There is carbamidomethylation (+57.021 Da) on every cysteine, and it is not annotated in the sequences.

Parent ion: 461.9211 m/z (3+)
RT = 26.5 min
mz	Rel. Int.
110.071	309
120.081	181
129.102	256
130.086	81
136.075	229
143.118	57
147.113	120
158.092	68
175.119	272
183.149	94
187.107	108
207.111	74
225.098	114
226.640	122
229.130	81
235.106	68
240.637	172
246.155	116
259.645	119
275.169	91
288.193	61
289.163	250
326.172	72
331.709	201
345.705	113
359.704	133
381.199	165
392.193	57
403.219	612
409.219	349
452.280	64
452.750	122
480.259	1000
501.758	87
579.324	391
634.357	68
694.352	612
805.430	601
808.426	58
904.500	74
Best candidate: SHRVPLDVAYAR
ID confidence: secure
Chemical formula: C61H98N20O17 | Precursor error: -0.3 ppm | Explained intensity: 63% | Bonds covered: 10 of 11 | Source protein: Plectin (Plec, Q9QXS1) | Location: 3293-3304 | Observed mass: 1382.741 Da | Residues the ladder does not order: S1-H2
Peaks accounted for: imm H 110.07 | imm Y 136.08 | y1-NH3 158.09 | y1 175.12 | int AY-CO 207.11 | b2 225.10 | y2-NH3 229.13 | int AY 235.11 | b4++ 240.64 | y2 246.16 | b5++ 289.16 | int PLD 326.17 | b6++ 345.71 | b3 381.20 | y3-NH3 392.19 | b7++ 403.22 | y3 409.22 | b8++ 452.75 | y5 579.32 | y6 694.35 | b7 805.43 | b8 904.50

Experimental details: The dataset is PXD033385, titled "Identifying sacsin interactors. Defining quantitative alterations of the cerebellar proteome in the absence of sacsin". The study covers Homo sapiens and Mus musculus. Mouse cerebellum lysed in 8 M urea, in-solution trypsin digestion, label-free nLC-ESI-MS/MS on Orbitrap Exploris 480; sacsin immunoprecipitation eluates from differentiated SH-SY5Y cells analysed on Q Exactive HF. Sample details: strain: C57BL/6; material: cerebellum; genotype: wild type; extract: whole tissue lysate (8 M urea); method: Orbitrap Exploris 480. Proteins were subjected to digestion with trypsin. Fragmentation type: HCD.